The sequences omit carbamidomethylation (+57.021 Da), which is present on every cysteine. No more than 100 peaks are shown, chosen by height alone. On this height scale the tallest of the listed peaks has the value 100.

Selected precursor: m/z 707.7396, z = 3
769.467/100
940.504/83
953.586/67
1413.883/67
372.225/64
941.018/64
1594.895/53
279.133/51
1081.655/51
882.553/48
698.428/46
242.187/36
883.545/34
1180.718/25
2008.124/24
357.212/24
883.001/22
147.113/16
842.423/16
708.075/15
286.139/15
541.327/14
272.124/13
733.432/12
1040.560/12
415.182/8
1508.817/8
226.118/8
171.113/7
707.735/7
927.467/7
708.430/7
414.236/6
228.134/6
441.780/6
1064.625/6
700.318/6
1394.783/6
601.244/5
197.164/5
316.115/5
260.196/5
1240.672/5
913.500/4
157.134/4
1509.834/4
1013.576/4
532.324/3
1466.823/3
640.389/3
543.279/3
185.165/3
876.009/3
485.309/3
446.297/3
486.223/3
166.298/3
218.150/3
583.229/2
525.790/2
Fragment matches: y1 = 147.113; y2 = 218.150; y4 = 372.225; y5 = 485.309; y7 = 698.428; y8 = 769.467; y9 = 882.553; y9²⁺ = 441.780; y10 = 953.586; y11 = 1081.655; y11²⁺ = 541.327; y12 = 1180.718; y13²⁺ = 640.389; y15²⁺ = 733.432; y16 = 1594.895; y18²⁺ = 883.001; y20 = 2008.124; b2 = 242.187; b3 = 357.212; b4 = 414.236; b8 = 842.423; b10 = 1040.560; y11-NH3 = 1064.625; parent³⁺ = 707.735; GI internal = 171.113; PGA internal = 226.118; VQ internal = 228.134; DGI internal = 286.139; EAD internal = 316.115; DGIE internal = 415.182; parent³⁺+i = 708.075
Leading candidate: LKDGIEADVVQAIAGRIPGAK
Assignment confidence: 99%
Molecular formula: C93H161N27O29
Calculated mass: 2120.1954 Da
Bonds covered: 17 of 20
Measured neutral mass: 2120.197 Da

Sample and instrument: The sample material stems from Nitrososphaera viennensis EN76. Recorded for this sample: strain: EN76; material: cells; treatment: copper limitation (TETA chelator); time: 13 days; extract: TRIzol protein extract. Digest: trypsin. Acquisition instrument: Q Exactive Plus. Note that fragments of known charge are reported as if singly charged.